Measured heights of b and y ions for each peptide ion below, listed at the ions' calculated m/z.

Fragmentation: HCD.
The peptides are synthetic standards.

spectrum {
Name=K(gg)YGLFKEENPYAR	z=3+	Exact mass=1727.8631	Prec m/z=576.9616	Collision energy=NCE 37
506.272	999 = y4
878.400	939 = y7
749.358	470 = y6
620.315	460 = y5
1006.495	420 = y8
662.338	320 = y11^2
503.751	230 = y8^2
175.119	220 = y1
1153.564	210 = y9
743.870	200 = y12^2
577.285	180 = y9^2
409.219	140 = y3
253.640	130 = y4^2
246.156	90 = y2
136.074	80 = immonium Y
406.208	80 = b2
723.382	80 = b5
576.314	70 = b4
633.828	50 = y10^2
1323.669	50 = y11
463.230	40 = b3
555.285	30 = b8^2
1109.563	20 = b8
1266.648	20 = y10
}

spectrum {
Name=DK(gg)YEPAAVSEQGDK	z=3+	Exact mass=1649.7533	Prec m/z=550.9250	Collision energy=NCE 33
663.294	999 = y6
650.278	390 = b4
762.363	370 = y7
833.400	330 = y8
889.405	330 = b7
818.368	260 = b6
447.220	150 = y4
576.262	150 = y5
319.161	120 = y3
147.113	80 = y1
374.169	80 = b5^2
521.235	80 = b3
904.437	80 = y9
358.172	60 = b2
1001.490	40 = y10
325.643	30 = b4^2
501.249	30 = y10^2
262.140	20 = y2
381.685	20 = y7^2
}

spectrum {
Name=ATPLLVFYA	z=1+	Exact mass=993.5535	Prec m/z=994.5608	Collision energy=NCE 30
496.313	999 = b5
383.229	779 = b4
595.381	500 = b6
253.118	190 = y2
742.450	140 = b7
270.145	130 = b3
400.187	90 = y3
}

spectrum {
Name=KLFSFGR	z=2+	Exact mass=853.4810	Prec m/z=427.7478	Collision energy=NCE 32
613.309	999 = y5
726.393	639 = y6
466.241	230 = y4
175.119	60 = y1
242.186	40 = b2
379.209	40 = y3
232.140	20 = y2
389.255	10 = b3
}

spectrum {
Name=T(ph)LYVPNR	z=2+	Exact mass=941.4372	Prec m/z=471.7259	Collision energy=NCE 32
648.346	999 = y5
485.283	929 = y4
386.215	789 = y3
761.430	340 = y6
175.119	100 = y1
458.169	30 = b3
289.162	20 = y2
295.105	20 = b2
}

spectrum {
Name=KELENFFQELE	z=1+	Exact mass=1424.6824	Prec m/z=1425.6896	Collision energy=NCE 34
761.383	999 = b6
908.451	840 = b7
500.271	724 = b4
614.314	565 = b5
371.229	391 = b3
1036.510	362 = b8
1165.552	362 = b9
258.145	319 = b2
518.246	203 = y4
148.060	130 = y1
261.145	101 = y2
1278.636	87 = b10
}